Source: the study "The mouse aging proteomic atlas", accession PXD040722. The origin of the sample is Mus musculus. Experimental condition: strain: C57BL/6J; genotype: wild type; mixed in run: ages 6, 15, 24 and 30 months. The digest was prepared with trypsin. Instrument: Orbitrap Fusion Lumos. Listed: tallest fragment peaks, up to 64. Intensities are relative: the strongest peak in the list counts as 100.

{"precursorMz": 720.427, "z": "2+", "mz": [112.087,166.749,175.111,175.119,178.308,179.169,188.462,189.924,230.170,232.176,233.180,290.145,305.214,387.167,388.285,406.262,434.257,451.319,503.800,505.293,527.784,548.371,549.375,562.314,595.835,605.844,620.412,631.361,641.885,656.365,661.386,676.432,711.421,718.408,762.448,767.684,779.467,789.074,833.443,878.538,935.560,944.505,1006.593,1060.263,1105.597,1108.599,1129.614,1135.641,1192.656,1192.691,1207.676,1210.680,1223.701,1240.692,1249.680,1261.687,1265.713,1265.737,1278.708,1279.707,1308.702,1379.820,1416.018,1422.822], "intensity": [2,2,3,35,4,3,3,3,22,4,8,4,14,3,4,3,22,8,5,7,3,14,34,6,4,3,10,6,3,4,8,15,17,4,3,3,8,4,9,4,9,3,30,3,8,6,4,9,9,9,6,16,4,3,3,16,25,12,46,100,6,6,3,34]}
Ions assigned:
ion	m/z
y1 +R	175.119
y2 +D	290.145
y4 +GK[TMTpro]	779.467
y5 +V	878.538
y6 +G	935.560
y7 +A	1006.593
y7 2+	503.800
b1 +[TMTpro]-E	434.257
b2 +A	505.293
b3 +G	562.314
b4 +V	661.386
b5 +G	718.408
b7 +K[TMTpro]D	1265.737
y4-NH3	762.448
a1	406.262
p-H2O 2+	711.421
immonium R-NH3	112.087
cleaved tag	305.214
Sequence: [TMTpro]-EAGVGK[TMTpro]DR (prob. 0.99)
Modified residues: a TMTpro tag on the N-terminus and a TMTpro tag on K6; Molecular formula: C49[13C]14H108N14[15N]4O19; Calculated mass: 1438.8389 Da; Explained intensity: 28%; Backbone bonds with an ion: 7 of 7; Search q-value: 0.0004; Source protein: Transaldolase (Taldo1, Q93092); Species: Mus musculus